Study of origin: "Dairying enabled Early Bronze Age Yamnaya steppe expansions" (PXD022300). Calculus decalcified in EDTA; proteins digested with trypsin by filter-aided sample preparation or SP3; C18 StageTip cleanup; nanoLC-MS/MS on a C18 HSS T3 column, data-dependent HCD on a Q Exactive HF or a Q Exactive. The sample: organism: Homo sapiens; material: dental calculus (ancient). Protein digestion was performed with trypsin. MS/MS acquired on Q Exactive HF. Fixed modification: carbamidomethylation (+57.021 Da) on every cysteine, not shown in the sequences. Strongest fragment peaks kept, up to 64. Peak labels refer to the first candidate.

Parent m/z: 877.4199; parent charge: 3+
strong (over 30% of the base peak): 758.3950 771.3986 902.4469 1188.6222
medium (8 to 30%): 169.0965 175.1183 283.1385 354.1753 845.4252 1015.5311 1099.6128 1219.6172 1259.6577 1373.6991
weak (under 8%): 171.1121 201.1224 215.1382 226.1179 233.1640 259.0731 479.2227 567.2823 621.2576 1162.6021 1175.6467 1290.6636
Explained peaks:
169.0965 → int. PA
171.1121 → int. VA
175.1183 → y1
259.0731 → b2-18
283.1385 → int. PAN
621.2576 → b10(2+)
758.3950 → y7
845.4252 → y8
902.4469 → y9
1015.5311 → y10
1162.6021 → y11
1219.6172 → y12
1290.6636 → y13
Best hit: EM(+15.99)YDKPANEFVAGFIGSPAMNLGR (0.90)
Elemental formula: C116H176N30O36S2; Bond coverage: 9 of 23